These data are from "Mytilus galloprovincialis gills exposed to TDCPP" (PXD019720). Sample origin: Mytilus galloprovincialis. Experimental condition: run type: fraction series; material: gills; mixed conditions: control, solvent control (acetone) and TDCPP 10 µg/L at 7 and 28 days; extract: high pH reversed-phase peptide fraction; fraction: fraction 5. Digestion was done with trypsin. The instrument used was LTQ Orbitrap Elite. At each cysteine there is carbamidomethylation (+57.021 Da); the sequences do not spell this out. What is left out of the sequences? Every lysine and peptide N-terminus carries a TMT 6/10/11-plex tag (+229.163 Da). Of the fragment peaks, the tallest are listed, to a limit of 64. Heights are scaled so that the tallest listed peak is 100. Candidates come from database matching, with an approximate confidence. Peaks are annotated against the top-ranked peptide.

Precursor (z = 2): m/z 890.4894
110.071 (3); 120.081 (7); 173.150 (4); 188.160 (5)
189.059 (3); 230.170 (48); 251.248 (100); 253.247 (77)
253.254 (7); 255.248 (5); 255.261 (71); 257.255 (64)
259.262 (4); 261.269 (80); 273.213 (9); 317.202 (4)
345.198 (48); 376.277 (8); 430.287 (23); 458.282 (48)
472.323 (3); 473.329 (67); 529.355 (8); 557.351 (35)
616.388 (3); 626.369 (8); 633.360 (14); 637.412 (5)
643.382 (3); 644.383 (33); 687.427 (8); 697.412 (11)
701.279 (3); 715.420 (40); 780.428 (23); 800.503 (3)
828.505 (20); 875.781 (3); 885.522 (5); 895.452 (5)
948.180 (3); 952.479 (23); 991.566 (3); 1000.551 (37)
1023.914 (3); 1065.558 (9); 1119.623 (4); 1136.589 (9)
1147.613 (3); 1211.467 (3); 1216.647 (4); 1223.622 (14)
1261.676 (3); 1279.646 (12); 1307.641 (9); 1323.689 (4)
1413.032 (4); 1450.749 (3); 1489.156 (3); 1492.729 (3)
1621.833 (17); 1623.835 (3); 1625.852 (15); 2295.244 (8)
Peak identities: y1 +K at 376.277, y2 +P at 473.329, y3 +C at 633.360, y4 +F at 780.428, y5 +D at 895.452, y6 +G at 952.479, y7 +I at 1065.558, y8 +A at 1136.589, y9 +S at 1223.622, b1 +D at 345.198, b2 +L at 458.282, b3 +V at 557.351, b4 +S at 644.383, b5 +A at 715.420, b6 +I at 828.505, b7 +G at 885.522, b8 +D at 1000.551, b9 +F at 1147.613, b10 +C at 1307.641, b4-H2O at 626.369, b5-H2O at 697.412, a1 at 317.202, a2 at 430.287, a3 at 529.355, a4 at 616.388, a5 at 687.427, a6 at 800.503, a9 at 1119.623, immonium F at 120.081, intact tag at 230.170
Peptide matches:
  DLVSAIGDFCPK	almost certain
Modifications: only the fixed ones; Matched intensity: 52%; Source protein: Malate dehydrogenase (MGAL_10B042068, A0A8B6C2Y2); Residues: 127-138; Organism: Mytilus galloprovincialis; Neutral mass: 1778.964 Da; Residues the ladder does not order: none